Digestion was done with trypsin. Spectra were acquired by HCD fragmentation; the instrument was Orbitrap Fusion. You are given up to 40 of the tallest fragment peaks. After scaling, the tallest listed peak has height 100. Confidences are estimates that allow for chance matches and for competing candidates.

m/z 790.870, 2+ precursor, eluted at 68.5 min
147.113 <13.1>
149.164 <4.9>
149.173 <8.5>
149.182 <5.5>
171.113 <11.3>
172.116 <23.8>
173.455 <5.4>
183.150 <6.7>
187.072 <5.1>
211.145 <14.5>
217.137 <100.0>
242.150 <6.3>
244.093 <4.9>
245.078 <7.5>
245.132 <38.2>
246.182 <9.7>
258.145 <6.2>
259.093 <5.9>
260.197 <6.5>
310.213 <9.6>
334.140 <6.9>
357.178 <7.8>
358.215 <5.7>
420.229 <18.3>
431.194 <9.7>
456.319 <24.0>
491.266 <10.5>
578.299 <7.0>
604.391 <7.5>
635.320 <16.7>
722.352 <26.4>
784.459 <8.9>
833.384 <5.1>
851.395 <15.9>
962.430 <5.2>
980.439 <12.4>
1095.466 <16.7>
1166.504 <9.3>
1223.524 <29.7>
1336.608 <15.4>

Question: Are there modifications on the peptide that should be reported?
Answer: Yes, this peptide has carbamidomethylation on C13.

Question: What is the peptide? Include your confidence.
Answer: MILGADEESGSAC[Carbamidomethyl]LK
Certainty: confident
Not ruled out: none

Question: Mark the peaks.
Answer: y1 (147.113); internal LG (171.113); internal AD (187.072); a2 (217.137); internal LGA (242.150); internal GAD (244.093); internal DE (245.078); b2 (245.132); internal EE (259.093); y2 (260.197); internal LGAD (357.178); b3 (358.215); y3 (420.229); y4 (491.266); y5 (578.299); y6 (635.320); y7 (722.352); y8-H2O (833.384); y8 (851.395); y9-H2O (962.430); y9 (980.439); y10 (1095.466); y11 (1166.504); y12 (1223.524); y13 (1336.608)

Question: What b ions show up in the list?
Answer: b2 and b3.